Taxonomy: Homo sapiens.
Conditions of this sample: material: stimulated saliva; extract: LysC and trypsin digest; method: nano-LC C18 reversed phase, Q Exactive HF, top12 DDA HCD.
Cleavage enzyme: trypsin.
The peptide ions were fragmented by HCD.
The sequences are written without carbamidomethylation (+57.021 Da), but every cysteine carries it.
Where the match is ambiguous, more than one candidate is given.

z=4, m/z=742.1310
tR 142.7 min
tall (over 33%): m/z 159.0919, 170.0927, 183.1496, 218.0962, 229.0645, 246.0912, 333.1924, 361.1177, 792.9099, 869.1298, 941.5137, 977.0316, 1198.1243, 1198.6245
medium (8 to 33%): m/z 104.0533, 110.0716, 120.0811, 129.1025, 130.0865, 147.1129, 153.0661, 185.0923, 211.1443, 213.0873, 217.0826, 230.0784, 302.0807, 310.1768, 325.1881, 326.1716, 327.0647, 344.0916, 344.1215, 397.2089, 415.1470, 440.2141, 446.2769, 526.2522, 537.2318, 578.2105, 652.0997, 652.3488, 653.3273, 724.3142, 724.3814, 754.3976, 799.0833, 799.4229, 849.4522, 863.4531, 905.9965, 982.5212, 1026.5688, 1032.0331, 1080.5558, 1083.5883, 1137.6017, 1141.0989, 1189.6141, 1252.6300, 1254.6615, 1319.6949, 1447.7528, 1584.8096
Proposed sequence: NMDPLNDNVAALLHQSTDRLTAEIWK 99%
Molecular formula: C128H205N37O42S; Theoretical neutral mass: 2964.4764 Da; Explained intensity: 79%; Precursor neutral mass: 2964.495 Da
Assigned peaks: y17 2+ (977.03), y21 2+ isotope (1198.62), b2 (246.09), a2 (218.10), b2-NH3 (229.06), y23 3+ (869.13), internal-PL-CO (183.15), y21 2+ (1198.12), y16 2+ (941.51), y13 2+ (792.91), y2 (333.19), b3 (361.12), Imm-W (159.09), y14 2+ (849.45), y1 (147.11), y19 2+ (1083.59), y20 2+ (1141.10), y23 4+ isotope (652.35), y15 2+ (906.00), internal-DPLN (440.21), internal-PL (211.14), y1-H2O (129.10), y21 3+ isotope (799.42), y18 2+ (1026.57), y21-NH3 2+ (1189.61), y22 2+ (1254.66), y12 2+ (724.38), internal-PLN (325.19), y23 4+ (652.10), internal-DP-CO (185.09), b3-NH3 (344.09), y1-NH3 (130.09), Imm-H (110.07), y3 (446.28), Imm-M (104.05), y21 3+ (799.08), internal-DPL (326.17), internal-ND (230.08), internal-DP (213.09), internal-PLNDNV (653.33), y13 (1584.81), internal-NDN (344.12), y12 (1447.75), internal-TD (217.08), y11 (1319.69)